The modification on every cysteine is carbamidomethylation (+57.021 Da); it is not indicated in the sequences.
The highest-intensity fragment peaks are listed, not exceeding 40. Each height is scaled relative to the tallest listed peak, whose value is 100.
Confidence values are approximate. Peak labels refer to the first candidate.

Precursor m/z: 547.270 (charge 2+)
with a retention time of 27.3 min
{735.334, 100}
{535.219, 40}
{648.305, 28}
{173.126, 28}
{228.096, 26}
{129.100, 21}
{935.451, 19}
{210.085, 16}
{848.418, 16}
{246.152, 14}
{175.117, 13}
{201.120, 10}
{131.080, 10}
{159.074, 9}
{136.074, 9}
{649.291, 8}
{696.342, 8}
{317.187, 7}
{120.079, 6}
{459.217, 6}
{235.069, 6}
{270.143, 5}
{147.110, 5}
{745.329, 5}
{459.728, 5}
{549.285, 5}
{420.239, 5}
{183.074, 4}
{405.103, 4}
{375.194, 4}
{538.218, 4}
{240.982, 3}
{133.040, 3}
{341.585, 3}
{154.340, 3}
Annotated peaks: {"y(1) +R": 175.117, "y(2) +A": 246.152, "y(3) +E": 375.194, "y(4) +C": 535.219, "y(5) +I": 648.305, "y(6) +S": 735.334, "y(7) +L": 848.418, "y(8) +S": 935.451, "b(2) +AS": 159.074, "b(3)-H2O": 228.096, "a(2)": 131.080, "internal SL-CO": 173.126, "internal SL": 201.120, "imm C(cam)": 133.040}
Sequence: ASSLSICEAR
Probability correct: 0.99
Modified residues: only the fixed ones
Matched intensity: 70%
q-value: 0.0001

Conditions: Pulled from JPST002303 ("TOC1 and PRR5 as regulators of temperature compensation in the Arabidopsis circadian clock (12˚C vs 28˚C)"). The sample was obtained from Arabidopsis thaliana. Enzyme: trypsin. Spectra were acquired by HCD fragmentation; the instrument was Orbitrap Exploris 480.